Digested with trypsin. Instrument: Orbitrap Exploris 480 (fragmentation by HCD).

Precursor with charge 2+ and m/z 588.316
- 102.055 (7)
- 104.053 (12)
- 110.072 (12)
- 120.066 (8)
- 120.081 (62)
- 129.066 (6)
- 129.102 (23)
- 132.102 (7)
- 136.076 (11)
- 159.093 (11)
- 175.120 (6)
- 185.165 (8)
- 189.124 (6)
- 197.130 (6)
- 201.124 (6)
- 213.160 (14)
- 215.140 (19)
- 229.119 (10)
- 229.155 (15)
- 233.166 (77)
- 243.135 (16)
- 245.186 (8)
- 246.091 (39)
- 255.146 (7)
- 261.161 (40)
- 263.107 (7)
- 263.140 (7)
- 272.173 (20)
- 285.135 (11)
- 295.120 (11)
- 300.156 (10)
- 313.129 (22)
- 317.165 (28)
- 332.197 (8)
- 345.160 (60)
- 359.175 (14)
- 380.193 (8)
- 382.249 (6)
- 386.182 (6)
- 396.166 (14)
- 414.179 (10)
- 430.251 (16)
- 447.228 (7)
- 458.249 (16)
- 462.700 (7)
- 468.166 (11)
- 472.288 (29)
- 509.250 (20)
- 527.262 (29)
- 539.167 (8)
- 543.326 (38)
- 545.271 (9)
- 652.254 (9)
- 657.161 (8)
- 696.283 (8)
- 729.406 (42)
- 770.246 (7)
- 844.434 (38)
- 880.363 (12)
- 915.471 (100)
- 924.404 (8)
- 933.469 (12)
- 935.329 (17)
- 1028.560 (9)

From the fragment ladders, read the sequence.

Since the precursor at m/z 588.316 has charge 2+, its neutral mass is 1174.617 Da.

y series from the C-terminal end, starting value H2O + H+ (19.018):
y1 175.120: +156.102 = R
y2 272.173: +97.053 = P
y4 472.288: +200.115 = a gap consistent with L/I + S, or T + V
y5 543.326: +71.038 = A
y6 729.406: +186.080 = W
y7 844.434: +115.028 = D
y8 915.471: +71.037 = A
y9 1028.560: +113.089 = L/I
From the final y ion to the full peptide (MH+): 147.06 = F

From the N-terminus, the b series, with one proton (1.007) as its origin:
b2 261.161: +260.154 = a gap consistent with F + L/I
b3 332.197: +71.036 = A
b4 447.228: +115.031 = D

Sequence with mass gaps: FLADWA[200.115]PR. L is written for L/I.

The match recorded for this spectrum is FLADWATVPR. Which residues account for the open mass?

The gap of 200.115 is TV, calculated 200.116.
Total: 1174.613 Da calculated, 1174.617 Da from the precursor.

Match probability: 0.99
Peak identities: 915.471 = y8; 233.166 = a2; 120.081 = immonium F; 729.406 = y6; 261.161 = b2; 844.434 = y7; 543.326 = y5; 472.288 = y4; 272.173 = y2; 359.175 = int. WAT; 159.093 = immonium W; 300.156 = int. LAD; 1028.560 = y9; 332.197 = b3; 447.228 = b4; 255.146 = y2-NH3; 201.124 = int. TV; 197.130 = int. VP; 175.120 = y1